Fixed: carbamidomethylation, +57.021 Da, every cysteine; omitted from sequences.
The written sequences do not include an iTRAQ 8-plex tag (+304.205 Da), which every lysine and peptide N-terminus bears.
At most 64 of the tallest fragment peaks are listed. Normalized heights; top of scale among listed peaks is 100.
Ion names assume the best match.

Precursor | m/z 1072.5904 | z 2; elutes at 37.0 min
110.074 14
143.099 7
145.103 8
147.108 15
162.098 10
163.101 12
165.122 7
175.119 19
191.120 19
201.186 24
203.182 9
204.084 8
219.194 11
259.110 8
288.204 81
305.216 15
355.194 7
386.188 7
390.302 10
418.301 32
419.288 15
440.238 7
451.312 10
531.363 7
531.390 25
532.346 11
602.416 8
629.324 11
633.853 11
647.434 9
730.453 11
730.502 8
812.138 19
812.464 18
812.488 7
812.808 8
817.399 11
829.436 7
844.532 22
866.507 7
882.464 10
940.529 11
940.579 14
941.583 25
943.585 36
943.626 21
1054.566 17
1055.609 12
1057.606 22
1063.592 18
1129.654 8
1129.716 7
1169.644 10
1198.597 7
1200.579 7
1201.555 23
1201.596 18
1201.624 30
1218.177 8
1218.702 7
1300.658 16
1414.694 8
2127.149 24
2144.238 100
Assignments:
  175.12 y1+ +R
  288.20 y2+ +I
  629.32 y5+ +PED
  817.40 y7+ +ST
  1201.60 y10+ +PWT
  1300.66 y11+ +V
  1414.69 y12+ +N
  418.30 b1+ +L
  531.39 b2+ +L
  602.42 b3+ +A
  844.53 b5+ +QN
  943.59 b6+ +V
  390.30 a1+
  1063.59 parent-H2O++
  305.22 intact tag
Peptide call: LLAQNVPWTSTPEDIR
Conf.: secure, 99%
PTMs: only the fixed ones; Theoretical neutral mass: 2143.1580 Da; Precursor error: +3.8 ppm; Intensity explained: 33%; Backbone bonds with an ion: 10 of 15; Order not fixed by the main ion series: P7-T9, S10-T11, P12-D14

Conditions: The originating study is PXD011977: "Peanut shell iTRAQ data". The sample material stems from Arachis hypogaea. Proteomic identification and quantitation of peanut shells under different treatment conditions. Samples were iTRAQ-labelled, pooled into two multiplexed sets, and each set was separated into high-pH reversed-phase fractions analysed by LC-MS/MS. Experimental condition: run type: fraction series; material: shell; extract: high-pH reversed-phase peptide fraction; itraq channels: mixed treatment conditions. Digestion enzyme: trypsin. Which instrument? TripleTOF 5600.